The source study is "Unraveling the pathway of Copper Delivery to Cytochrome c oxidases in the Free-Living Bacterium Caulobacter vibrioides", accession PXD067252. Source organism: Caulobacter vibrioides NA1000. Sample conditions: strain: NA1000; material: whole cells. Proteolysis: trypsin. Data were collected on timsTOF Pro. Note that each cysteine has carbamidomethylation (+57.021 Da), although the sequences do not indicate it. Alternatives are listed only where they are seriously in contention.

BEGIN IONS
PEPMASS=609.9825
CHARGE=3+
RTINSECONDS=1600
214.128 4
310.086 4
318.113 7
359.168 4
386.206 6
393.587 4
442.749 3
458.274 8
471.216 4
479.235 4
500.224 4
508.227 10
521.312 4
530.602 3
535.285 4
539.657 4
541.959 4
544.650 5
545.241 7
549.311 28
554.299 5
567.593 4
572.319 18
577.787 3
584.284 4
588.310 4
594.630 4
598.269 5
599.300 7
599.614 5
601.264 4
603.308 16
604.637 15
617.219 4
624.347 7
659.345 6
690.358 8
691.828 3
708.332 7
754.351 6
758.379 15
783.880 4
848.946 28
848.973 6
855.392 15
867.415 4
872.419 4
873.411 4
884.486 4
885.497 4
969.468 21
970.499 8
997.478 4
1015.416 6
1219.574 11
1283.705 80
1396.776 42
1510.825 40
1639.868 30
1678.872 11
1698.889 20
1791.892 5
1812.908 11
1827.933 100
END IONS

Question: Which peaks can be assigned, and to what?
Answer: 572.32: y5; 659.35: y6; 884.49: y8; 442.75: y8++; 549.31: y10++; 1283.71: y11; 1396.78: y12; 1510.83: y13; 1639.87: y14; 848.95: y15++; 318.11: b3; 545.24: b5; 359.17: y3-NH3; 554.30: y5-H2O; 1678.87: y15-H2O; 1827.93: p; 214.13: internal GR; 885.50: y8 isotope

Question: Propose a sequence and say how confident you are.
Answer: {"MGENLWGRPKSPVNSR": 0.99}